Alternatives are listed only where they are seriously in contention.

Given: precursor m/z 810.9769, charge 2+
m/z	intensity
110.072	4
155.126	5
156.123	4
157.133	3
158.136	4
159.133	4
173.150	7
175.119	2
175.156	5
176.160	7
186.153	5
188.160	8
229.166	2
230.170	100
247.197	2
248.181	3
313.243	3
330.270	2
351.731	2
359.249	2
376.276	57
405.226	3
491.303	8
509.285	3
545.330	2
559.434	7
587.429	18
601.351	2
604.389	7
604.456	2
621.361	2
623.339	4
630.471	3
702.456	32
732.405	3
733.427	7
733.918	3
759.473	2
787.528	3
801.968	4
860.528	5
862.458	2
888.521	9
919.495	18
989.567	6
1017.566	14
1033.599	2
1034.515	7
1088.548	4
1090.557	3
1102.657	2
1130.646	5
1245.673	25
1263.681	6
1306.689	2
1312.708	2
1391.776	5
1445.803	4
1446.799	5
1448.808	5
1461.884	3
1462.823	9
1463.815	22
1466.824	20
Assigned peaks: y1 +K[+229.1629] = 376.276; y2 +D = 491.303; y3 +I = 604.389; y4 +E = 733.427; y6 +GE = 919.495; y7 +D = 1034.515; b1 +[+229.1629]-K[+229.1629] = 587.429; b2 +D = 702.456; b3 +G = 759.473; b4 +E = 888.521; b5 +E = 1017.566; b5++ = 509.285; b6 +I = 1130.646; b7 +D = 1245.673; b7++ = 623.339; y1-NH3 = 359.249; a1 = 559.434; a4 = 860.528; a5 = 989.567; a6 = 1102.657; p-H2O++ = 801.968; cleaved tag = 230.170
Proposed sequence: [+229.1629]-K[+229.1629]DGEEIDK[+229.1629], probability 0.99
Modified residues: a TMT 6/10/11-plex tag on the N-terminus, a TMT 6/10/11-plex tag on K1 and a TMT 6/10/11-plex tag on K8
Chemical formula: C62[13C]12H124N13[15N]3O23
Theoretical neutral mass: 1619.9339 Da
Mass error: +3.3 ppm
Cleavages seen: 7 of 7
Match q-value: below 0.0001
From protein: Myosin-binding protein C, slow-type (Mybpc1, A0A571BEN1)
Location: 844-851
Taxon: Mus musculus
Stretches of unproven order: none

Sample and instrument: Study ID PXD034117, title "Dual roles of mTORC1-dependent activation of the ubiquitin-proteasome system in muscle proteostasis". The origin of the sample is Mus musculus. Recorded for this sample: material: skeletal muscle. The digesting enzyme was trypsin. Instrument: Q Exactive HF.